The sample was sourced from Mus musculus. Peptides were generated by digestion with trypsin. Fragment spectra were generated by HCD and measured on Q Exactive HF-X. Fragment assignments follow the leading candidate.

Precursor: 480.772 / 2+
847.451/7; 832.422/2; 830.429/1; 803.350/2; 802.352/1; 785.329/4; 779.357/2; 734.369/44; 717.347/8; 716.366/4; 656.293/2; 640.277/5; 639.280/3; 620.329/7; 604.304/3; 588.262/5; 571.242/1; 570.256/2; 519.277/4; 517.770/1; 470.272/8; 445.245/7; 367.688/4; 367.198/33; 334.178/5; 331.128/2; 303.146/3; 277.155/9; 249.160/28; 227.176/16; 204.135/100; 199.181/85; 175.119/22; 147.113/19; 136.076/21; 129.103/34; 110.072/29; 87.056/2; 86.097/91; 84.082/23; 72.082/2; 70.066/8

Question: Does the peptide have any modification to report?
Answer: None to report.

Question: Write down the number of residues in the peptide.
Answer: Peptide length = 8 residues.

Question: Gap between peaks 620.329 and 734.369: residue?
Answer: The peaks are 114.040 apart, matching asparagine (N) with residue mass 114.043.

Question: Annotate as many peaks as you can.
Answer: {"147.113": "y1 +K", "519.277": "y4 +DKE", "620.329": "y5 +T", "734.369": "y6 +N", "367.688": "y6²⁺", "847.451": "y7 +I", "227.176": "b2 +LI", "129.103": "y1-H2O", "717.347": "y6-NH3", "830.429": "y7-NH3", "199.181": "a2", "331.128": "int NTD", "84.082": "imm(K-NH3)", "86.097": "imm(L/I)", "87.056": "imm(N)"}

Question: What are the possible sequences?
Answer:
1. LINTDKEK (secure, 99%)

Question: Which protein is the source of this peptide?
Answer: SEC24 homolog C, COPII coat complex component (Sec24c, G3X972), residues 665 to 672.

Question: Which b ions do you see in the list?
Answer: b2.